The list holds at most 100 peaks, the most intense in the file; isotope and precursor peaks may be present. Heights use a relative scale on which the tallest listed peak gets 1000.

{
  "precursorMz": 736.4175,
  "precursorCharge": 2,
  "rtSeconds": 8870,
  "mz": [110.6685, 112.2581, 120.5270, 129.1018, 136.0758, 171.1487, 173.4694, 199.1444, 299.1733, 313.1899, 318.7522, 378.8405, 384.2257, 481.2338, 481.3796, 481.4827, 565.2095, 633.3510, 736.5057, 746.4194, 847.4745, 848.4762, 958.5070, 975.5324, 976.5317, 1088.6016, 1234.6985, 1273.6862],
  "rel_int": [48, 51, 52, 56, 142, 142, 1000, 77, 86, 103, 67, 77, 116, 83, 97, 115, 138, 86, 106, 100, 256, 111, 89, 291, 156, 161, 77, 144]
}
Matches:
1. VVNALQTLC(+58.01)ALIR (prob. 99%)
Molecular formula: C64H114N18O19S
Error: -1.6 ppm
Matched intensity: 48%
Bonds covered: 7 of 12
Protein: Armadillo-like helical domain-containing protein 3 (ARMH3, Q5T2E6)
Protein positions: 97-109
Measured neutral mass: 1470.820 Da
Stretches of unproven order: C9-R13
Assignments: 975.53 is y8 | 847.47 is y7 | 1088.60 is y9 | 976.53 is y8 iso1 | 1273.69 is y11 | 171.15 is a2 | 384.23 is b4 | 848.48 is y7 iso1 | 313.19 is b3 | 746.42 is y6 | 958.51 is y8-17 | 633.35 is y5 | 299.17 is NAL internal | 199.14 is b2

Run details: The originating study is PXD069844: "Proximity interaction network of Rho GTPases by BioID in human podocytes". Sample from Homo sapiens. Experimental condition: material: immortalized podocytes, streptavidin pulldown. The enzyme used for digestion was trypsin. Instrument = Orbitrap Fusion.